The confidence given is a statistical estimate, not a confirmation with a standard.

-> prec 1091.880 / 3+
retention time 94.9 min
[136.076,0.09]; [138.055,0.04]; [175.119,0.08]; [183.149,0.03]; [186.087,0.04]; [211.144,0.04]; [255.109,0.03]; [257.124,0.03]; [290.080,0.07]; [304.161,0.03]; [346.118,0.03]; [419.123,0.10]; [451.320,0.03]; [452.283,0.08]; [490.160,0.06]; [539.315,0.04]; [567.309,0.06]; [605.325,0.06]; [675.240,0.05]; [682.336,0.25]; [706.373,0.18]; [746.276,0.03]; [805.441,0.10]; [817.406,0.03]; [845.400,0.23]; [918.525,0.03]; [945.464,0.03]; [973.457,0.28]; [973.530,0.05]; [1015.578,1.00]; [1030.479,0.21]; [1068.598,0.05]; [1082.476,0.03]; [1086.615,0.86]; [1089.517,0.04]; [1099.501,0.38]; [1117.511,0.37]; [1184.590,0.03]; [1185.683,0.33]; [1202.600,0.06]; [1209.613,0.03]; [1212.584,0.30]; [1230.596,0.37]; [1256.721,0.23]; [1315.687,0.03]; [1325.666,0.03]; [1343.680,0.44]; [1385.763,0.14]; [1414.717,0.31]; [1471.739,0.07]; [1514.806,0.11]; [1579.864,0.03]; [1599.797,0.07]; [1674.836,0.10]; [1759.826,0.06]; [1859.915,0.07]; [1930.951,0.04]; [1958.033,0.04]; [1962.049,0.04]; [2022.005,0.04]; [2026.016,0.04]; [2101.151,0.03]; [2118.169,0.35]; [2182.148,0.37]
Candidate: [TMTpro]-FDDYQGSLLAGQC[Carbamidomethyl]EEAVAPLVTSTIER
Estimated confidence: confident, 99%
Calculated monoisotopic mass: 3272.6196 Da | Share of listed intensity explained: 86% | Bond coverage: 24 of 26 | Residues whose order the peaks leave open: S23-I25
What each peak is: [(136.076, "Y immonium"), (175.119, "y1+"), (183.149, "int. PL-CO"), (186.087, "int. QG"), (211.144, "int. PL"), (257.124, "int. AGQ"), (290.080, "int. C[Carbamidomethyl]E"), (304.161, "y2+"), (346.118, "int. GQC[Carbamidomethyl]"), (419.123, "int. C[Carbamidomethyl]EE"), (452.283, "b1+"), (490.160, "int. C[Carbamidomethyl]EEA"), (539.315, "a2+"), (567.309, "b2+"), (605.325, "y5+"), (682.336, "b3+"), (706.373, "y6+"), (805.441, "y7+"), (817.406, "a4+"), (845.400, "b4+"), (918.525, "y8+"), (945.464, "a5+"), (973.457, "b5+"), (1015.578, "y9+"), (1030.479, "b6+"), (1068.598, "y10-H2O+"), (1086.615, "y10+"), (1089.517, "a7+"), (1099.501, "b7-H2O+"), (1117.511, "b7+"), (1185.683, "y11+"), (1202.600, "a8+"), (1212.584, "b8-H2O+"), (1230.596, "b8+"), (1256.721, "y12+"), (1315.687, "a9+"), (1325.666, "b9-H2O+"), (1343.680, "b9+"), (1385.763, "y13+"), (1414.717, "b10+"), (1471.739, "b11+"), (1514.806, "y14+"), (1599.797, "b12+"), (1674.836, "y15+"), (1759.826, "b13+"), (1859.915, "y17+"), (1930.951, "y18+"), (2026.016, "y19-H2O+")]

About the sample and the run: The biological source of the sample is Rattus norvegicus. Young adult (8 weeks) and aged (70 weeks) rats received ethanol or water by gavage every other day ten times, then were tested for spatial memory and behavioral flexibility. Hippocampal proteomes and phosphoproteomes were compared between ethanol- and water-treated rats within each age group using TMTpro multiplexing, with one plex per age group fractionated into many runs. Experimental condition: material: hippocampus; time: aged (70 weeks old at start); tmt mix: ethanol gavage and water gavage rats; fraction: 19. Digestion: trypsin. These spectra were measured on Q Exactive HF.